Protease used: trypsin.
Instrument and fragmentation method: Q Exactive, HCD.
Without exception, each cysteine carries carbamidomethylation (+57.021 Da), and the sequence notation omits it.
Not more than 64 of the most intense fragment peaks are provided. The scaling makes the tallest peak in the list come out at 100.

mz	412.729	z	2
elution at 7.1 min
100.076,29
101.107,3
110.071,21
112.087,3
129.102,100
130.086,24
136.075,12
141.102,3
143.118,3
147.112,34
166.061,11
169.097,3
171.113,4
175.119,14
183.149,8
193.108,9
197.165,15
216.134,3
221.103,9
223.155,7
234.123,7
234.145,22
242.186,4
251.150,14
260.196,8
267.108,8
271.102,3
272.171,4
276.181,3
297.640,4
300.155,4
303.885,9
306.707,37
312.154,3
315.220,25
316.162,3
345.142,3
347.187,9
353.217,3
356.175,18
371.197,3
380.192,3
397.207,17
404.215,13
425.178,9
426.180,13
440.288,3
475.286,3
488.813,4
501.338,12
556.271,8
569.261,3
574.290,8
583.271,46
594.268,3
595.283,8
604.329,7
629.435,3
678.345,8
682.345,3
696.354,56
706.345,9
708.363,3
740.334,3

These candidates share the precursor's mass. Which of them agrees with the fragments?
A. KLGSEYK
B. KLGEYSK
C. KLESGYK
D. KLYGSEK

Candidate B, KLGEYSK. b and y ions matched: 5 for A, 7 for B, 5 for C and 5 for D.

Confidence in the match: 0.99
Annotation: a1 101.107; y1-H2O 129.102; y1-NH3 130.086; imm(Y) 136.075; y1 147.112; y2-H2O 216.134; y2 234.145; b2 242.186; LGE internal 300.155; y3 397.207; precursor-NH3++ 404.215; b5-NH3 574.290; y5 583.271; b6 678.345; y6 696.354